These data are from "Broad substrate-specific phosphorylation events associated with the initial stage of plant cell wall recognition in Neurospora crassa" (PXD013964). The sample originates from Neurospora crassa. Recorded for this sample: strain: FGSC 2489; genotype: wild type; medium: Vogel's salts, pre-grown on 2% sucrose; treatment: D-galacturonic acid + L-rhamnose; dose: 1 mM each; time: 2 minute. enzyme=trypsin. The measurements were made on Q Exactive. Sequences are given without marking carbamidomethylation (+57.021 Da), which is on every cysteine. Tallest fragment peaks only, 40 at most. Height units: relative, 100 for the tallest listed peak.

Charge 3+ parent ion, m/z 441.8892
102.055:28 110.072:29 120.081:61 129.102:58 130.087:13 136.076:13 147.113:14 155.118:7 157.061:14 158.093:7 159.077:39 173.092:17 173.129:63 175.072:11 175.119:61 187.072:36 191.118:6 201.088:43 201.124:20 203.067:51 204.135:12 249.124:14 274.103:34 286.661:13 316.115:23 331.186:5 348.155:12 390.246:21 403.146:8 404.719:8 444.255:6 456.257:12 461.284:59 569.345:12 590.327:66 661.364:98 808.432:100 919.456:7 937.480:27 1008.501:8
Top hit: LSDAEFAEASKR
Assignment confidence: confident, 99%
Modifications: none; Elemental formula: C56H90N16O21; Calculated monoisotopic mass: 1322.6466 Da; Share of listed intensity explained: 81%; Organism: Neurospora crassa; Observed mass: 1322.646 Da; Residues whose order the peaks leave open: L1-S2, D3-A4, S10-K11
Fragment matches:
102.055 28 imm E
110.072 29 unknown
120.081 61 imm F
129.102 58 unknown
130.087 13 unknown
136.076 13 unknown
147.113 14 unknown
155.118 7 unknown
157.061 14 unknown
158.093 7 y1-NH3
159.077 39 int AS
173.092 17 int AE-CO
173.129 63 a2
175.072 11 int SD-CO
175.119 61 y1
187.072 36 int DA
191.118 6 unknown
201.088 43 int AE
201.124 20 b2
203.067 51 int SD
204.135 12 unknown
249.124 14 unknown
274.103 34 int SDA
286.661 13 y5-H2O 2+
316.115 23 int DAE
331.186 5 y6 2+
348.155 12 int AEF
390.246 21 y3
403.146 8 int SDAE
404.719 8 y7 2+
444.255 6 y4-NH3
456.257 12 unknown
461.284 59 y4
569.345 12 unknown
590.327 66 y5
661.364 98 y6
808.432 100 y7
919.456 7 unknown
937.480 27 y8
1008.501 8 unknown